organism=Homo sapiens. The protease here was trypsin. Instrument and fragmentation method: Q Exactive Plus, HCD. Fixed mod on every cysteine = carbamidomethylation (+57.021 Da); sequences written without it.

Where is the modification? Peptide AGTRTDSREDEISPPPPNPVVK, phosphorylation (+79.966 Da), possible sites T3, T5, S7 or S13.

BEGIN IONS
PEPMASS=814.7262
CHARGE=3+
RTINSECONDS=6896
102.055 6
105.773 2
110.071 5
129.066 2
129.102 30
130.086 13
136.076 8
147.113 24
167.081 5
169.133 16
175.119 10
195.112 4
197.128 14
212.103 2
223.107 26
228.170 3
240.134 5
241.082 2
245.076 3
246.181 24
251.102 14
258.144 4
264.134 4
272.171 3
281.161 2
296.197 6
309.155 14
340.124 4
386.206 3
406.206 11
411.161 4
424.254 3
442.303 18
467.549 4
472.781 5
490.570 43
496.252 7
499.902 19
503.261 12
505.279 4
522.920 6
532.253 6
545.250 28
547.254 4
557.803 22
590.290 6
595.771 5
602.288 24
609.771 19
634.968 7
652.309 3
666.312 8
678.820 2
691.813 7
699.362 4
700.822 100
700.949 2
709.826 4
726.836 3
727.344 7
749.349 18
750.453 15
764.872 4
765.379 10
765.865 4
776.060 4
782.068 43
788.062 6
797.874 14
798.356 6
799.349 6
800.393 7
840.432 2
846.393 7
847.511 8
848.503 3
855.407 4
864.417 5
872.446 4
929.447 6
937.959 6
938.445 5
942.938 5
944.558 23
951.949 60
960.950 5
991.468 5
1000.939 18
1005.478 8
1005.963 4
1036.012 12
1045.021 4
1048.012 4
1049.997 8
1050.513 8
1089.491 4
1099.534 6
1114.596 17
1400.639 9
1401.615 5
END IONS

Judged by b10²⁺ at 545.250, b11²⁺ at 609.771 and b12²⁺ at 666.312, the fit is to S13 and not to S7. Ion(s) b10²⁺ at 545.250, b6 at 602.288 and b11²⁺ at 609.771: match for S13, no match for T5. Checked against b10²⁺ at 545.250, b6 at 602.288 and b11²⁺ at 609.771: S13 fits, no fit for T3. The site is S13, that is, AGTRTDSREDEIS(ph)PPPPNPVVK.

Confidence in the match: secure
Annotation: {"102.055": "E immonium", "129.066": "b2", "129.102": "y1-H2O", "130.086": "y1-NH3", "147.113": "y1", "169.133": "internal-PV-CO", "195.112": "internal-PP", "197.128": "internal-PV", "212.103": "b3-H2O", "228.170": "y2-H2O", "245.076": "internal-ED", "246.181": "y2", "296.197": "internal-PVV", "309.155": "internal-PPN", "406.206": "internal-PPPN", "424.254": "y8²⁺", "442.303": "y4", "472.781": "y9²⁺", "503.261": "internal-PPPPN", "505.279": "internal-PPNPV", "545.250": "b10²⁺", "602.288": "b6", "609.771": "b11²⁺", "666.312": "b12²⁺", "700.822": "b13-H3PO4²⁺", "749.349": "b14-H3PO4²⁺", "750.453": "y7", "782.068": "p-H3PO4³⁺", "797.874": "b15-H3PO4²⁺", "847.511": "y8", "944.558": "y9", "951.949": "b18-H3PO4²⁺", "1000.939": "b18²⁺", "1089.491": "b10", "1400.639": "b13-H3PO4"}